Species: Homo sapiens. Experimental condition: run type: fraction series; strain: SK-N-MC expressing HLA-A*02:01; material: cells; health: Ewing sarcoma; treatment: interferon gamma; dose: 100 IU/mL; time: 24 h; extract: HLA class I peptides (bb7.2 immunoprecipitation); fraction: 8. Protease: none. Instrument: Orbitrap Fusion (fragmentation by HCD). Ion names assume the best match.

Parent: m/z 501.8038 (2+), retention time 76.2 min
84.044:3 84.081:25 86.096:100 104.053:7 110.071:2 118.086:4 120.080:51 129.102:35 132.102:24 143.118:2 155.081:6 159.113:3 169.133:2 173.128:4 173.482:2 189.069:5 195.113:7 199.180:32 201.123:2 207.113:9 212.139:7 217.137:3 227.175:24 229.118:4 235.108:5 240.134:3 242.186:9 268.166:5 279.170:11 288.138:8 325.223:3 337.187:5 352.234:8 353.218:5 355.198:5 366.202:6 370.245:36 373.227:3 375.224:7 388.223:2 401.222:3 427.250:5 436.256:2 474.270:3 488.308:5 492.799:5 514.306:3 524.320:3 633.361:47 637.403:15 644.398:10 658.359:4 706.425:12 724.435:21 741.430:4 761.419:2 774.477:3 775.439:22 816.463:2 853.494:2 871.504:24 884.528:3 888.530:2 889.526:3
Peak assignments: 86.096 [Imm-L/I], 120.080 [Imm-F], 633.361 [y(6)], 370.245 [b(3)], 84.081 [Imm-K-NH3], 132.102 [y(1)], 871.504 [b(8)], 724.435 [b(7)], 637.403 [b(6)], 706.425 [b(7)-H2O], 279.170 [y(2)], 242.186 [b(2)], 207.113 [SF-CO internal], 352.234 [b(3)-H2O], 155.081 [PG internal], 366.202 [y(3)], 235.108 [SF internal], 355.198 [PGLS internal], 353.218 [b(3)-NH3], 427.250 [b(8)-H2O++], 492.799 [precursor-H2O++], 268.166 [PGL internal], 173.128 [LS-CO internal], 524.320 [b(5)], 84.044 [Imm-Q-NH3], 436.256 [b(8)++], 853.494 [b(8)-H2O], 761.419 [y(7)], 201.123 [LS internal]
First choice: KLQPGLSFL, probability 0.99
Explained intensity: 65%
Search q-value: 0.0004
Probable second peptide in the scan: ILMGVLKEV [z=2] - 118.086 [y(1)], 227.175 [b(2)], 375.224 [y(3)], 488.308 [y(4)], 514.306 [b(5)], 644.398 [y(6)], 775.439 [y(7)], 884.528 [b(8)]